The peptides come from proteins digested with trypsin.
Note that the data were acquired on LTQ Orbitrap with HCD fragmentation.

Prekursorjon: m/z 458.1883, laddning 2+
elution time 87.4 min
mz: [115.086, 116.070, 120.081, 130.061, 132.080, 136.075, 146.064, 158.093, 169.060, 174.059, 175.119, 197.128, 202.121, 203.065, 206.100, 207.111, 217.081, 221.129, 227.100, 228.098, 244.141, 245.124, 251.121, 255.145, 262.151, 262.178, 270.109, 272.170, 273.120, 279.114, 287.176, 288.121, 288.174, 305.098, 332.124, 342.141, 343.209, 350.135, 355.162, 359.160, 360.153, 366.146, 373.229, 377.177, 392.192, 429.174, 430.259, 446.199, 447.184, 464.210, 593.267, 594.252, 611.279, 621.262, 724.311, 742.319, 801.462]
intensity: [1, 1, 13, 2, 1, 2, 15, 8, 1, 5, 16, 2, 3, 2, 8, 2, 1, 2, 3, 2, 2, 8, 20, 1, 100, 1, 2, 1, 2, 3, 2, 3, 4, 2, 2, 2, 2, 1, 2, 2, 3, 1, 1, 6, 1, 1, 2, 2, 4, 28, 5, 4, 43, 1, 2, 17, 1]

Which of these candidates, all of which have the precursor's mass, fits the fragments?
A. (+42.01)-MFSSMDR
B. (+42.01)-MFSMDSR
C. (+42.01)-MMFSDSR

Chosen: C ((+42.01)-MMFSDSR). Matched b and y ions by option: 3 for A, 5 for B and 8 for C.

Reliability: 99%
Peak assignments:
m/z 120.081: imm F
m/z 146.064: a1
m/z 158.093: y1-NH3
m/z 174.059: b1
m/z 175.119: y1
m/z 203.065: internal SD
m/z 244.141: y2-H2O
m/z 245.124: y2-NH3
m/z 251.121: internal MF-CO
m/z 262.151: y2
m/z 279.114: internal MF
m/z 305.098: b2
m/z 332.124: internal FSD-H2O
m/z 350.135: internal FSD
m/z 360.153: y3-NH3
m/z 366.146: internal MFS
m/z 377.177: y3
m/z 446.199: y4-H2O
m/z 447.184: y4-NH3
m/z 464.210: y4
m/z 593.267: y5-H2O
m/z 594.252: y5-NH3
m/z 611.279: y5
m/z 724.311: y6-H2O
m/z 742.319: y6